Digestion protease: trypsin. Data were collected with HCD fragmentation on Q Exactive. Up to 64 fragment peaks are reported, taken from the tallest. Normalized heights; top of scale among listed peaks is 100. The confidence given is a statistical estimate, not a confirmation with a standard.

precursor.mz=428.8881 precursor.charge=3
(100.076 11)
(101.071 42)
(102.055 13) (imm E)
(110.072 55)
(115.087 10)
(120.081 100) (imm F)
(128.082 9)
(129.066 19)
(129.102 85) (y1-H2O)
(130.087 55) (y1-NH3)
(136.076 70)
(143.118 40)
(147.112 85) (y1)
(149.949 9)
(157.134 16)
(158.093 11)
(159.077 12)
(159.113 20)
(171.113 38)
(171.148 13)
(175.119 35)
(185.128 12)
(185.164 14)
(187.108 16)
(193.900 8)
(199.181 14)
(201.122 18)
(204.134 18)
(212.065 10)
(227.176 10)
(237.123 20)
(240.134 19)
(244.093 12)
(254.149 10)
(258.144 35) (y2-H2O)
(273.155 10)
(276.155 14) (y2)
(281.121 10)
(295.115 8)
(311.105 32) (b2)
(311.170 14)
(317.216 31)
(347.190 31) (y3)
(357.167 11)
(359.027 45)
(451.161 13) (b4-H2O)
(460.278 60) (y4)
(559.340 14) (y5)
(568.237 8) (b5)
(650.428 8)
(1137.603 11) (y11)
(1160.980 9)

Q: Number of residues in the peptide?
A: Its length is 12 residues.

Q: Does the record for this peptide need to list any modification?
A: Yes. On the peptide: dioxidation on M2.

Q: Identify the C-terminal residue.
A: K (lysine).

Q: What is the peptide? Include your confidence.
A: FM(diox)SAVASVLAEK
Match confidence: 0.90

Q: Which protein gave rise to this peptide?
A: Hemoglobin alpha, subunit D (HBAD, B5FXM1), residues 128 to 139.

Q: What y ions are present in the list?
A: y1, y2, y3, y4, y5 and y11.

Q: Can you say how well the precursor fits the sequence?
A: Since the calculated m/z is 428.8883, the error works out to -0.5 ppm.

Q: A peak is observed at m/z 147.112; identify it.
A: At m/z 147.112: y1, corresponding to the last residue (K), charge 1+.